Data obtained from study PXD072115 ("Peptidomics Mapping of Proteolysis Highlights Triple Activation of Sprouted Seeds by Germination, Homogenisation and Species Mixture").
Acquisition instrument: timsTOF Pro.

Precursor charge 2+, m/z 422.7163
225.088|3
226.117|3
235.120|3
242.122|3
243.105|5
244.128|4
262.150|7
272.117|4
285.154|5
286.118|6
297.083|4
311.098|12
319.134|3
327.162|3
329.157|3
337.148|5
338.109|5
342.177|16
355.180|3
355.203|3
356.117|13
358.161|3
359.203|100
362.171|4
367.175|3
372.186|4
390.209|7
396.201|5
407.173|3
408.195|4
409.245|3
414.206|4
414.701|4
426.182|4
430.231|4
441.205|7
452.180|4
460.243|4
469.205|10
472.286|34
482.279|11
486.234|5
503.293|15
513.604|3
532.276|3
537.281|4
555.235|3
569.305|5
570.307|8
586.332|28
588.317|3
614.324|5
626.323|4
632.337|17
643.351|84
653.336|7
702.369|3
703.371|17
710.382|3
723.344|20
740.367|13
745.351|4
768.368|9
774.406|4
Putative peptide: SNGNLPSR
Certainty: confident, 99%
Molecular formula: C33H57N13O13
Calculated monoisotopic mass: 843.4199 Da
Error: -2.2 ppm
Matched intensity: 54%
Observed mass: 843.418 Da
Specificity: one end was not made by the enzyme
Order not fixed by the main ion series: S1-N2, S7-R8
Assigned peaks: y2 262.150, y3 359.203, y4 472.286, y5 586.332, y6 643.351, b5 486.234, y3-NH3 342.177, y5-NH3 569.305, y5-NH3++ 285.154, y6-NH3 626.323, y7-NH3 740.367, b4-NH3 356.117, b5-NH3 469.205, prec-NH3++ 414.206